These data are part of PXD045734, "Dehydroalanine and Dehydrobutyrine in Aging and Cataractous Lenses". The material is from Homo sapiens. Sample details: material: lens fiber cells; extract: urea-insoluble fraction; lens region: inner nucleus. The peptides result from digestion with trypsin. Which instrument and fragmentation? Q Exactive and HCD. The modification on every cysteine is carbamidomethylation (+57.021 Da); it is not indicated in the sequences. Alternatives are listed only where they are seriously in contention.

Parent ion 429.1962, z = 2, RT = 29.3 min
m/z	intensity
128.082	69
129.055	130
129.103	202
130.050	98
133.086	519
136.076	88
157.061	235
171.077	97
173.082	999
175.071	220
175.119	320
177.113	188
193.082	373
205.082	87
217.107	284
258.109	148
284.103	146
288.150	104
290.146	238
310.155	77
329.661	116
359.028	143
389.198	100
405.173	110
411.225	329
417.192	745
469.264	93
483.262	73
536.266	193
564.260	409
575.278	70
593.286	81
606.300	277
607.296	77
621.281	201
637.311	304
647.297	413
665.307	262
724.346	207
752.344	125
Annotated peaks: y2+ at 193.082, b2+ at 288.150, b3+ at 417.192, b4+ at 564.260, b5+ at 665.307, b6+ at 752.344, y2-H2O+ at 175.071, b5-H2O+ at 647.297, a3+ at 389.198, a4+ at 536.266, a5+ at 637.311, a6+ at 724.346
First choice: RMEFTSS, near certain
PTMs: none | Formula: C35H56N10O13S | Calculated mass: 856.3749 Da | Precursor error: +3.4 ppm | Bonds covered: 5 of 6 | From protein: Beta-crystallin A3 (CRYBA1, P05813) | Location: 45-51 | Organism: Homo sapiens | Residues whose order the peaks leave open: R1-M2